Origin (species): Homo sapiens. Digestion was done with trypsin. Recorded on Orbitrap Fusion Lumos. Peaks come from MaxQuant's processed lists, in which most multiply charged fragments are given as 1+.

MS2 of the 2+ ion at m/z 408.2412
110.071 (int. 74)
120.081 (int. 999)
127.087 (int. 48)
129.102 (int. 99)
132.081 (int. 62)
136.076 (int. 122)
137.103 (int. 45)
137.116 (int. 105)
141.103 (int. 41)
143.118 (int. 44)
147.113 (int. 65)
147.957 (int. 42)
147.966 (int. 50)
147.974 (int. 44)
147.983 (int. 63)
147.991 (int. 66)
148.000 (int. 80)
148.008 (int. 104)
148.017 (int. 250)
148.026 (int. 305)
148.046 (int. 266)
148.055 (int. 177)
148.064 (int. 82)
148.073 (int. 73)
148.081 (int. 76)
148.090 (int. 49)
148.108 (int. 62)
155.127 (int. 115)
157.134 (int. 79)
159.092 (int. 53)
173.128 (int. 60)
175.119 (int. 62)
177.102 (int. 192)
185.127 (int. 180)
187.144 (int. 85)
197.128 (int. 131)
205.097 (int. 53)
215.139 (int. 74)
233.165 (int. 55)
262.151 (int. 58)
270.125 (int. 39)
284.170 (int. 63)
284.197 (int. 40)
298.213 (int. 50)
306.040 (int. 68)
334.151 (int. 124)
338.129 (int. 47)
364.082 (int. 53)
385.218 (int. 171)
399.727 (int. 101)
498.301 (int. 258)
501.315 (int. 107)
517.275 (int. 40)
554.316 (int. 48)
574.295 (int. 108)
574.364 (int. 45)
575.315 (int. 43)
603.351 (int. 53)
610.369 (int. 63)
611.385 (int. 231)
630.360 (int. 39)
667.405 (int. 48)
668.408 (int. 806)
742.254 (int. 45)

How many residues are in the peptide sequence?
It contains 7 residues.

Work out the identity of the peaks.
155.127 -> y1 +K[Label:13C(6)15N(2)]; 284.170 -> y2 +E; 385.218 -> y3 +T; 498.301 -> y4 +L; 611.385 -> y5 +I; 668.408 -> y6 +G; 205.097 -> b2 +FG; 137.116 -> y1-H2O; 177.102 -> a2; 399.727 -> precursor-NH3 2+; 187.144 -> internal LT-CO; 197.128 -> internal LT-H2O; 215.139 -> internal LT; 284.197 -> internal GIL; 120.081 -> Imm-F

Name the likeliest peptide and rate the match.
FGILTEK[Label:13C(6)15N(2)] - almost certain, 99%

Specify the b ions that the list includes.
b2.